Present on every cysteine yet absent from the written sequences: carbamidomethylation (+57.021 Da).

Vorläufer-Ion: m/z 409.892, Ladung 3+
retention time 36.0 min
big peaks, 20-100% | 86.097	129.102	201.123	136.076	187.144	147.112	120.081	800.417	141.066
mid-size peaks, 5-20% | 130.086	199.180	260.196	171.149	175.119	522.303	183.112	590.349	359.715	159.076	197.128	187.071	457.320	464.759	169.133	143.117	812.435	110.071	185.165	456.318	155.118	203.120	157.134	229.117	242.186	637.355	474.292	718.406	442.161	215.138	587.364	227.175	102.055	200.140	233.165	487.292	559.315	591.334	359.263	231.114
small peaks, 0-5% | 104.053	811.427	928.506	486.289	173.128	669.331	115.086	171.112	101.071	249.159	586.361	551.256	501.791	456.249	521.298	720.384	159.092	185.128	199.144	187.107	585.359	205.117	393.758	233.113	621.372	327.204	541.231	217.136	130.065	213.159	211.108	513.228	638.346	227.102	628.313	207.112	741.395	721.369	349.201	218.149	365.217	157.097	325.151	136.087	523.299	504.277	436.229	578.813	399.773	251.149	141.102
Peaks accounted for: 147.112 y1 +K, 260.196 y2 +I, 359.263 y3 +V, 474.292 y4 +D, 637.355 y5 +Y, 800.417 y6 +Y, 928.506 y7 +K, 464.759 y7^2, 521.298 y8^2 +I, 578.813 y9^2 +D, 187.071 b2 +AD, 129.102 y1-H2O, 130.086 y1-NH3, 242.186 y2-H2O, 456.249 y7-NH3^2, 159.076 a2, 442.161 YYD internal, 541.231 YYDV internal, 86.097 imm(L/I), 136.076 imm(Y)
Candidate sequences:
- ADIKYYDVIK: 99%
Formula: C58H90N12O17
Monoisotopic mass: 1226.6547 Da
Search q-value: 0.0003
Residues whose order the peaks leave open: none

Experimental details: Digestion protease: trypsin.